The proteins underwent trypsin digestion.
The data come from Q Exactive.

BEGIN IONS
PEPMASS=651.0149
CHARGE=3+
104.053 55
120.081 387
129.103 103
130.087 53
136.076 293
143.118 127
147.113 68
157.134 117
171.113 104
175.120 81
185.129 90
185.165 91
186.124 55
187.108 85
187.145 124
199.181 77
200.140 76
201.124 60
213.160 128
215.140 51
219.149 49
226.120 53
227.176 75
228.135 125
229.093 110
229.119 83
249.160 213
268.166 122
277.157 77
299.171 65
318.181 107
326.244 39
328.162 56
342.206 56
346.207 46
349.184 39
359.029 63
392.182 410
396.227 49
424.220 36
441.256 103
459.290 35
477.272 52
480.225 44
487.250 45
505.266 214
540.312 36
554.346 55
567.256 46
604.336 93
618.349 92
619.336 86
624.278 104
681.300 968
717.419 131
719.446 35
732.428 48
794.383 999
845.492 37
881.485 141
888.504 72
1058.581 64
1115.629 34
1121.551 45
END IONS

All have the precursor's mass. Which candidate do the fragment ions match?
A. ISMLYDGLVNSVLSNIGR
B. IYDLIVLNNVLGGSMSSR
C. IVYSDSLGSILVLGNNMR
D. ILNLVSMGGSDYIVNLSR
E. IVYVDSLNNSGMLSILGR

Candidate B, IYDLIVLNNVLGGSMSSR.

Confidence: very strong, 99%
Interpreted peaks:
* 104.053 = Imm-M
* 136.076 = Imm-Y
* 143.118 = int. LG-CO
* 171.113 = int. LG
* 175.120 = y1+
* 185.165 = int. IV-CO
* 199.181 = int. LI-CO
* 200.140 = int. LN-CO
* 201.124 = int. DL-CO
* 213.160 = int. IV
* 227.176 = int. LI
* 228.135 = int. LN
* 229.093 = int. NN
* 229.119 = int. DL
* 249.160 = a2+
* 277.157 = b2+
* 326.244 = int. LIV
* 328.162 = int. NNV
* 342.206 = int. DLI
* 349.184 = y3+
* 392.182 = b3+
* 477.272 = a4+
* 480.225 = y4+
* 505.266 = b4+
* 567.256 = y5+
* 618.349 = b5+
* 624.278 = y6+
* 681.300 = y7+
* 717.419 = b6+
* 794.383 = y8+
* 1058.581 = b9+